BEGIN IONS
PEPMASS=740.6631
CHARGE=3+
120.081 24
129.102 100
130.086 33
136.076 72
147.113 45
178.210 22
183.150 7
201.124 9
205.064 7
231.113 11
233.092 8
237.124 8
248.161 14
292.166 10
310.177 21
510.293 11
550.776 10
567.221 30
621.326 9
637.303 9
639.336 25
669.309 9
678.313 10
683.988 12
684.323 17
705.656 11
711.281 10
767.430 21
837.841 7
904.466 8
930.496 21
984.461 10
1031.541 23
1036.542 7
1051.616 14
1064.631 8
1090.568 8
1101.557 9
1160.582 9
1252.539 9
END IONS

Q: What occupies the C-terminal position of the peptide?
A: K, that is, lysine.

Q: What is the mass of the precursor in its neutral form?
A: Using (m/z − 1.00728) × 3, the mass is 2218.967 Da.

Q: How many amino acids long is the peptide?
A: It has 17 residues.

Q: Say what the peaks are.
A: 129.102 -> y1-H2O; 136.076 -> imm(Y); 147.113 -> y1; 130.086 -> y1-NH3; 639.336 -> y5; 120.081 -> imm(F); 1031.541 -> y8; 310.177 -> y2; 767.430 -> y6; 930.496 -> y7; 510.293 -> y4; 292.166 -> y2-H2O; 621.326 -> y5-H2O; 1160.582 -> y9; 201.124 -> int(SL)

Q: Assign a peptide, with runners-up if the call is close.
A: (+42.01)-M(+15.99)GFM(+15.99)EFNEETYKESLYK, 0.90

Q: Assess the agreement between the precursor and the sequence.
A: Since the calculated m/z is 740.6552, the error works out to +10.6 ppm.

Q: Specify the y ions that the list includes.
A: y1, y2, y4, y5, y6, y7, y8 and y9.

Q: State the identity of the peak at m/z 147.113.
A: m/z 147.113 represents y1, namely the last residue (K), charge 1+.